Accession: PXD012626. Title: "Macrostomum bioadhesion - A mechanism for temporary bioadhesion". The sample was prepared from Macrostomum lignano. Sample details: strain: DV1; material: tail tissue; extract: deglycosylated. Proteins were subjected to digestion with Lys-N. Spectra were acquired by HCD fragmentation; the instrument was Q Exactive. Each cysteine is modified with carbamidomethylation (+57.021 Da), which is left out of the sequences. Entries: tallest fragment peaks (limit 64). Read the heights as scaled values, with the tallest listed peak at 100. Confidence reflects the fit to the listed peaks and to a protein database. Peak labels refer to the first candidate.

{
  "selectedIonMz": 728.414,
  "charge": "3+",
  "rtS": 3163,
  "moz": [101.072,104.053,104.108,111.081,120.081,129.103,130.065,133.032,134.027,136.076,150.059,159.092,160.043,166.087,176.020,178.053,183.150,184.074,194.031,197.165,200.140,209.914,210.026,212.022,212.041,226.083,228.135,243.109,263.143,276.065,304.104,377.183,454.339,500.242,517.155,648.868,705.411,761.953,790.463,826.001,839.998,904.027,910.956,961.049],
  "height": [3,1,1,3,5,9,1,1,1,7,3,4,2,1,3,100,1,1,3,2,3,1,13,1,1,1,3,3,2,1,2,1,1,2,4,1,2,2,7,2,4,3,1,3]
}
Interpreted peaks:
  150.059 y1
  263.143 y2
  377.183 y3
  454.339 b4
  648.868 b12++
  705.411 b13++
  761.953 b14++
  790.463 b15++
  839.998 b16++
  904.027 b17++
  961.049 b18++
  101.072 immonium Q
  104.053 immonium M
Possible peptides:
1. KILVQSGELGRDLLGVQNLM (strong, 90%)
Molecular formula: C95H167N27O29S
Monoisotopic mass: 2182.2144 Da
Measured neutral mass: 2182.220 Da